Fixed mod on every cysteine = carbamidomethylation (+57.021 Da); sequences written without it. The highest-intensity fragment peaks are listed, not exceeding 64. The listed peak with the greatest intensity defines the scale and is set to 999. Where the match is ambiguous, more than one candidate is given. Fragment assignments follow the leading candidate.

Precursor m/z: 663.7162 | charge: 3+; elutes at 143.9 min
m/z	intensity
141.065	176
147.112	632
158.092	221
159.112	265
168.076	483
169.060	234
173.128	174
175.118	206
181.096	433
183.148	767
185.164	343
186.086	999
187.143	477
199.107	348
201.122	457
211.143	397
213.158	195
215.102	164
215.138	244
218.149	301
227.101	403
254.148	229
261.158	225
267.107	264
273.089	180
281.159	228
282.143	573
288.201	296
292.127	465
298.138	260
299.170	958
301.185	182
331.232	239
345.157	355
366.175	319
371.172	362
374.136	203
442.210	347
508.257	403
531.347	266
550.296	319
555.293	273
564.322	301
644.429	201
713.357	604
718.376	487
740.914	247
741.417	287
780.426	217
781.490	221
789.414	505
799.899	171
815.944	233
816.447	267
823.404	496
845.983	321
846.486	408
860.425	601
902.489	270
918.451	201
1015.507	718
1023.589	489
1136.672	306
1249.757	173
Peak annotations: 147.112 y(1) | 158.092 a(2) | 168.076 b(2)-H2O | 169.060 b(2)-NH3 | 186.086 b(2) | 201.122 y(2)-NH3 | 218.149 y(2) | 281.159 b(3)-H2O | 282.143 b(3)-NH3 | 299.170 b(3) | 331.232 y(3) | 345.157 LCA internal | 371.172 PLC internal | 442.210 PLCA internal | 531.347 y(5) | 555.293 PLCAL internal | 564.322 y(15)+++ | 644.429 y(6) | 740.914 y(13)++ | 741.417 y(13)++ M+1 | 781.490 y(7) | 845.983 y(15)++ | 846.486 y(15)++ M+1 | 1023.589 y(9) | 1136.672 y(10) | 1249.757 y(11)
Best match: QGIPLCALINQHLSILAK (high)
Elemental formula: C89H153N25O24S | Calculated mass: 1988.1241 Da | Precursor error: +1.3 ppm | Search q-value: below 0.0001 | Protein match: Phosducin-like protein 3 (PDCL3, A0A671W6V5) | Position in protein: 120-137 | Organism: Sparus aurata | Residues the ladder does not order: Q1-G2, P4-L5, C6-A7, N10-Q11, S14-I15

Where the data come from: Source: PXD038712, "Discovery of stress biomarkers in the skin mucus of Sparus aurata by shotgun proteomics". Species sampled: Sparus aurata. The sample: material: skin mucus; treatment: hypoxia. Protease used: trypsin. The spectra were recorded on Q Exactive.